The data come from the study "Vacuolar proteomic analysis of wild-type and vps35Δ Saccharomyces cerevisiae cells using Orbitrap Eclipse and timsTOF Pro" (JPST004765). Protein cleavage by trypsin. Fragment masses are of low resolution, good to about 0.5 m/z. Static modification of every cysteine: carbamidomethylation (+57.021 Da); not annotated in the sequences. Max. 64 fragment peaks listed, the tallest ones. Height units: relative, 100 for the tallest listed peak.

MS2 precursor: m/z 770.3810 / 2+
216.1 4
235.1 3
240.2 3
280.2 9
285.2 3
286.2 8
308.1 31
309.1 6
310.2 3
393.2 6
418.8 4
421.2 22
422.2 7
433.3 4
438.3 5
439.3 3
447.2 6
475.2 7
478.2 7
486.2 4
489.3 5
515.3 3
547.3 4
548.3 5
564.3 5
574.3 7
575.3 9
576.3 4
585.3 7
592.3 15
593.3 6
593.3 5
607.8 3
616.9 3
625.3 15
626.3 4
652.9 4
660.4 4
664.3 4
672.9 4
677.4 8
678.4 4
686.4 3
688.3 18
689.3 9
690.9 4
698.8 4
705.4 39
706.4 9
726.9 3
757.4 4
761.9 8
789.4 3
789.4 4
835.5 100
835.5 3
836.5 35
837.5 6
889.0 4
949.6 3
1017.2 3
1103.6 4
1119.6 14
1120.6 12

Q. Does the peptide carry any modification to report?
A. None to report.

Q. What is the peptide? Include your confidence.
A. CFIGNIPLSEFSR
Estimated confidence: 0.99

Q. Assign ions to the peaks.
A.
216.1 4 n/a
235.1 3 n/a
240.2 3 n/a
280.2 9 a2+
285.2 3 n/a
286.2 8 n/a
308.1 31 b2+
309.1 6 n/a
310.2 3 n/a
393.2 6 a3+
418.8 4 n/a
421.2 22 b3+
422.2 7 b3+ iso1
433.3 4 n/a
438.3 5 n/a
439.3 3 n/a
447.2 6 n/a
475.2 7 n/a
478.2 7 b4+
486.2 4 n/a
489.3 5 n/a
515.3 3 n/a
547.3 4 n/a
548.3 5 n/a
564.3 5 a5+
574.3 7 b5-H2O+
575.3 9 b5-NH3+
576.3 4 b5-NH3+ iso1
585.3 7 n/a
592.3 15 b5+
593.3 6 b5+ iso1
593.3 5 n/a
607.8 3 n/a
616.9 3 y11++
625.3 15 y5+
626.3 4 y5+ iso1
652.9 4 n/a
660.4 4 n/a
664.3 4 n/a
672.9 4 n/a
677.4 8 a6+
678.4 4 n/a
686.4 3 n/a
688.3 18 b6-NH3+
689.3 9 b6-NH3+ iso1
690.9 4 n/a
698.8 4 n/a
705.4 39 b6+
706.4 9 b6+ iso1
726.9 3 n/a
757.4 4 n/a
761.9 8 n/a
789.4 3 n/a
789.4 4 n/a
835.5 100 y7+
835.5 3 n/a
836.5 35 n/a
837.5 6 n/a
889.0 4 n/a
949.6 3 n/a
1017.2 3 n/a
1103.6 4 a10+
1119.6 14 y10+
1120.6 12 y10+ iso1

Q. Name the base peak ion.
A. The ion at m/z 835.5 is y7+, corresponding to the last 7 residues (PLSEFSR), charge 1+.

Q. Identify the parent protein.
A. Vacuolar protein sorting/targeting protein VPS10 (PEP1, P32319), residues 1287 to 1299; the same sequence is also encoded elsewhere (other genes: 3).

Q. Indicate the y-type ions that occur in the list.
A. y5, y7, y10 and y11.

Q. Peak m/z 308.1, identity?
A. m/z 308.1 is assigned as b2+, that is, the first 2 residues (CF), charge 1+.